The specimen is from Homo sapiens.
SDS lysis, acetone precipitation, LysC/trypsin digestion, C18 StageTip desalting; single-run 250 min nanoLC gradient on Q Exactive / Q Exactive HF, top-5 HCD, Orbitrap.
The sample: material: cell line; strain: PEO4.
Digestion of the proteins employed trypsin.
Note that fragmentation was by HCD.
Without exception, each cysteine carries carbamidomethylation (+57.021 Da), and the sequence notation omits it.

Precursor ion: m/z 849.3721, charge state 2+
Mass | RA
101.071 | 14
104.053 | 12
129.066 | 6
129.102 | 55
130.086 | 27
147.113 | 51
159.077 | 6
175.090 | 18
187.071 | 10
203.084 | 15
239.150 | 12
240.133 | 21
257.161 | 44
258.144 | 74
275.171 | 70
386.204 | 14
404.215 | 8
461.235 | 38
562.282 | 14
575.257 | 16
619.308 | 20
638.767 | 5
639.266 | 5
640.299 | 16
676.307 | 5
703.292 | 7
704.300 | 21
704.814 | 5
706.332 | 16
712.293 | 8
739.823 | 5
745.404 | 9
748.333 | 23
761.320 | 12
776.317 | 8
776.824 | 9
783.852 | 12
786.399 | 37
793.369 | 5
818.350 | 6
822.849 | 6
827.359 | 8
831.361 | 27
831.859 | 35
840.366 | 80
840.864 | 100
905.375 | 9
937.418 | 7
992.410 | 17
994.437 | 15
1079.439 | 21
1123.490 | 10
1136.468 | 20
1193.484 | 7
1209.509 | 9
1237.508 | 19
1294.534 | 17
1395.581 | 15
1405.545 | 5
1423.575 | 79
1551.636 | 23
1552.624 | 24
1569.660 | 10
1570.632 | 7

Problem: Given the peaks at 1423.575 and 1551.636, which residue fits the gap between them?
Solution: Gap: 128.061 | Match: glutamine (Q) | Residue mass: 128.059

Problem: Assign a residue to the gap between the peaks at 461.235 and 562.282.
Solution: The step is 101.047; threonine (T) has residue mass 101.048 and matches it.

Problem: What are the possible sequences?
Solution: MASEREGSGSSGTGEQK
Chance of being right: 0.99

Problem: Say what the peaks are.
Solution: prec-NH3++ (840.864); prec-H2O++ (840.366); b_15 (1423.575); y_2-NH3 (258.144); y_2 (275.171); y_1-H2O (129.102); y_1 (147.113); y_2-H2O (257.161); y_4 (461.235); y_1-NH3 (130.086); b_16 (1551.636); y_15++ (748.333); b_11 (1079.439); b_6 (704.300); b_12 (1136.468); y_6 (619.308); b_13 (1237.508); a_2 (175.090); b_10 (992.410); b_14 (1294.534); b_5 (575.257); y_7 (706.332); y_13++ (640.299); b_2 (203.084); a_15 (1395.581); y_11 (994.437); y_5 (562.282); imm Q (101.071); y_3-H2O (386.204); y_16++ (783.852); b_7 (761.320); imm M (104.053); y_12 (1123.490); int. EG (187.071); b_9 (905.375); a_13 (1209.509); b_16++ iso1 (776.824); b_15++ (712.293); b_16++ (776.317); y_3 (404.215); y_10 (937.418); b_15-H2O++ (703.292); int. AS (159.077); y_8 (793.369); b_15-H2O (1405.545); b_14-NH3++ (639.266); b_14-H2O++ (638.767); a_6 (676.307); y_15-NH3++ (739.823); y_14++ (704.814)

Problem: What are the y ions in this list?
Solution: y1, y2, y3, y4, y5, y6, y7, y8, y10, y11, y12, y13, y14, y15 and y16.

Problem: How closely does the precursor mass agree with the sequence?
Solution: Expected m/z 849.3734; deviation -1.5 ppm.